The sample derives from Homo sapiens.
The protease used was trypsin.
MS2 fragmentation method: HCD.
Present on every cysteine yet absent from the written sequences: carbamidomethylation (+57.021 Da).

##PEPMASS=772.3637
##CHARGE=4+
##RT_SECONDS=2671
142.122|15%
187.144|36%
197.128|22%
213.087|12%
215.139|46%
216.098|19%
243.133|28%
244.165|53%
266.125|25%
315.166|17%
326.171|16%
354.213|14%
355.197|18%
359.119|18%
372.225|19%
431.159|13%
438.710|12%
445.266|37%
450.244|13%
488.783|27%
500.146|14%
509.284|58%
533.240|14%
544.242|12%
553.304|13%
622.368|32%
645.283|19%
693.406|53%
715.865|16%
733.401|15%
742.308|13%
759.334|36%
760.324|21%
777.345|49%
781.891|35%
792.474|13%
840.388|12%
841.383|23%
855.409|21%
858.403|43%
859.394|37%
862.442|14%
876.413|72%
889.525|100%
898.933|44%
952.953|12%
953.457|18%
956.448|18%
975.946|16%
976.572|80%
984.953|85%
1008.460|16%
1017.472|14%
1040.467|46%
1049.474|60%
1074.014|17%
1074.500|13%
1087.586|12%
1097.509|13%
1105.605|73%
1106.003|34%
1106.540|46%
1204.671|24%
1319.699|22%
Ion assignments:
y2 +PK 244.165
y3 +Q 372.225
y4 +H 509.284
y5 +I 622.368
y6 +A 693.406
y7 +V 792.474
y8 +P 889.525
y8 2+ 445.266
y9 2+ +S 488.783
y10 +E 1105.605
y10 2+ 553.304
y11 +V 1204.671
y12 +D 1319.699
y14 2+ +DQ 781.891
y15 2+ +M[Oxidation] 855.409
y16 2+ +S 898.933
y17 2+ +D 956.448
y18 2+ +G 984.953
y19 2+ +E 1049.474
b2 +LT 215.139
b7 777.345
b8 +V 876.413
y3-H2O 354.213
y3-NH3 355.197
y10-H2O 1087.586
y13-NH3 2+ 715.865
y18-CH4SO 2+ 952.953
y18-H2O 2+ 975.946
y19-CH4SO 2+ 1017.472
y19-H2O 2+ 1040.467
y20-NH3 2+ 1097.509
b2-H2O 197.128
b3-H2O 326.171
b5-H2O 544.242
b7-H2O 759.334
b7-NH3 760.324
b8-H2O 858.403
b8-NH3 859.394
a2 187.144
internal TN 216.098
internal LE 243.133
internal HQ 266.125
internal TNV 315.166
internal DQD 359.119
internal AIHQ 450.244
y18-CH4SO 2+ isotope 953.457
Candidate: LTESMTNVLEGDSM[Oxidation]DQDVESPVAIHQPK
Confidence in the match: firm
Modifications: oxidation on M14
Monoisotopic mass: 3085.4220 Da
Explained intensity: 79%
Bonds covered: 20 of 27
Observed mass: 3085.426 Da
Order not fixed by the main ion series: L1-T2, E3-N7, D15-Q16, P27-K28